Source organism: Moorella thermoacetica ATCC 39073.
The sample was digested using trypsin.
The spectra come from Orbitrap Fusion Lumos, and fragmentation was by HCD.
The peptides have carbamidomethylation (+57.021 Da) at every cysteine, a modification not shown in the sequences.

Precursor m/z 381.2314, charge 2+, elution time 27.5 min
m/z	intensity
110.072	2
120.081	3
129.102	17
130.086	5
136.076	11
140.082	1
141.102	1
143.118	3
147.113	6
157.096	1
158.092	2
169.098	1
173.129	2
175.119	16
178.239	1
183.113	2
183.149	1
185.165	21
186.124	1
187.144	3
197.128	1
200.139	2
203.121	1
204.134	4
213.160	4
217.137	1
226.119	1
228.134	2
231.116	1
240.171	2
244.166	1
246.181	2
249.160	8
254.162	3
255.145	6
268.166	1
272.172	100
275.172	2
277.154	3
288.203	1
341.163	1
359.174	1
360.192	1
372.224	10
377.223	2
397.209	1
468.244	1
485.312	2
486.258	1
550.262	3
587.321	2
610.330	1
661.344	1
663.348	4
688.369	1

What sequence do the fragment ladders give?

Since the precursor at m/z 381.2314 has charge 2+, its neutral mass is 760.448 Da.

For the y series, read from the C-terminus and start from water plus a proton (19.018):
y1 147.113: +128.095 = K
y2 204.134: +57.021 = G
y3 275.172: +71.038 = A
y4 372.224: +97.052 = P
y5 485.312: +113.088 = L/I
Last y ion to whole peptide (MH+): 276.14 = a gap consistent with L/I + Y

That gives [276.14 Da]LPAGK; these steps do not settle the rest. Any L could be I.

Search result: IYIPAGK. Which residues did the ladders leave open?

IY accounts for the 276.14 gap (calc. 276.147).
Total: 760.448 Da calculated, 760.448 Da from the precursor.

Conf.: almost certain
Ion assignments: y1-H2O (129.102), y1-NH3 (130.086), imm Y (136.076), y1 (147.113), y2-H2O (186.124), y2 (204.134), a2 (249.160), y3 (275.172), b2 (277.154), y4 (372.224), y5 (485.312)